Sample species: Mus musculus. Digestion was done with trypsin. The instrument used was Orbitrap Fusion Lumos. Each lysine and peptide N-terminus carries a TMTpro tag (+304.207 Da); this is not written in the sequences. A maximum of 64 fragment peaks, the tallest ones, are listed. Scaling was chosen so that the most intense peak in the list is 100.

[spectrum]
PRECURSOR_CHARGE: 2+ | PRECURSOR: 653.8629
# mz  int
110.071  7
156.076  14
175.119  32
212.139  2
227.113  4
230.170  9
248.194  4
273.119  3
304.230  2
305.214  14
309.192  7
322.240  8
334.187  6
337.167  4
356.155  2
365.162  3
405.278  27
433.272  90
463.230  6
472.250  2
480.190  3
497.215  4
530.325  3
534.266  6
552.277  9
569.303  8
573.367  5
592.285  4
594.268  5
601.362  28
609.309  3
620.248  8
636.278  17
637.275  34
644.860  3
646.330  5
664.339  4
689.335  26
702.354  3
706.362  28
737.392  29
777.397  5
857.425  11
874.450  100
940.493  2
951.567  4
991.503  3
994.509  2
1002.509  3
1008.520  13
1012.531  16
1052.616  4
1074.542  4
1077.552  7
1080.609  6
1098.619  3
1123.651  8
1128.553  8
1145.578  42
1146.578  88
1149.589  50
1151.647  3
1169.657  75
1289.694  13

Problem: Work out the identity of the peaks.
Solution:
156.076 y1+
227.113 y2+
356.155 y3+
609.309 y5+
706.362 y6+
777.397 y7+
874.450 y8+
433.272 b1+
530.325 b2+
601.362 b3+
951.567 b6+
1080.609 b7+
1151.647 b8+
592.285 y5-NH3+
689.335 y6-NH3+
857.425 y8-NH3+
405.278 a1+
573.367 a3+
1052.616 a7+
1123.651 a8+
644.860 prec-H2O++
110.071 H immonium
305.214 whole tag

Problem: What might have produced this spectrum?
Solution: {"QPAPPREAH": 0.99}

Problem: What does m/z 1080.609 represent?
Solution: Assignment for m/z 1080.609: b7+, i.e. the first 7 residues (QPAPPRE), charge 1+.

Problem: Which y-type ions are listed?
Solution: y1, y2, y3, y5, y6, y7 and y8.

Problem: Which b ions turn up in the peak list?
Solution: b1, b2, b3, b6, b7 and b8.